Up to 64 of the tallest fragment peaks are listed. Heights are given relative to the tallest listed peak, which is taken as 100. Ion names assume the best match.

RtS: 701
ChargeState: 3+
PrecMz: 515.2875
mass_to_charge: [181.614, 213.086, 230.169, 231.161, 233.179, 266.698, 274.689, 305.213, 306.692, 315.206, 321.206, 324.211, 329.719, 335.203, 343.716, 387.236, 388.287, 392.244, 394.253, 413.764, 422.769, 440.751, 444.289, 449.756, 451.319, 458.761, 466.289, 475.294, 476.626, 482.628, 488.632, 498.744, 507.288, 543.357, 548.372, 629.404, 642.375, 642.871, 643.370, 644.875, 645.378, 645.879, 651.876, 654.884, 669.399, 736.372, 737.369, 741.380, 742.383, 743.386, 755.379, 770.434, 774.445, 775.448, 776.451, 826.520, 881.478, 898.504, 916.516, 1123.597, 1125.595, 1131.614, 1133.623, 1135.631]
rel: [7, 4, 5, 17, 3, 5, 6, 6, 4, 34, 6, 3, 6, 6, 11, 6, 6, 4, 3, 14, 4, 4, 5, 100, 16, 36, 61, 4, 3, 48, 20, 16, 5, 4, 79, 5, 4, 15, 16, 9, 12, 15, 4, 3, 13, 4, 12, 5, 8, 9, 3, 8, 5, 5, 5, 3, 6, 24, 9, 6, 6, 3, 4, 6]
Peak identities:
- 451.319: y1
- 548.372: y2
- 274.689: y2++
- 231.161: b1++
- 498.744: b6++
- 543.357: b2-NH3
- 629.404: b3-H3PO4
- 315.206: b3-H3PO4++
- 343.716: b4-H3PO4++
- 392.244: b5-H3PO4++
- 898.504: b6-H3PO4
- 449.756: b6-H3PO4++
- 482.628: prec-H3PO4+++
- 213.086: internal PD
- 305.213: cleaved tag
Proposed sequence: [+304.2071]-RVS[+79.9663]GPDPK[+304.2071], confident
Elemental formula: C52[13C]14H113N14[15N]4O21P; Precursor mass error: -0.6 ppm; Intensity explained: 47%; Bond coverage: 3 of 7; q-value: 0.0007; Protein: Ubiquitin-like modifier-activating enzyme 1 (UBA1, P22314); Organism: Homo sapiens; Residues the ladder does not order: V2-D6

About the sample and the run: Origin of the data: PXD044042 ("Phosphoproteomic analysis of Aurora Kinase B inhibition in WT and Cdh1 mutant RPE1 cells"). Sample: Homo sapiens. Sample conditions: strain: RPE1; material: cells; tmt mix: wild type and Cdh1 mutant, barasertib and untreated. The digesting enzyme was trypsin. Recorded with HCD fragmentation (instrument: Orbitrap Eclipse).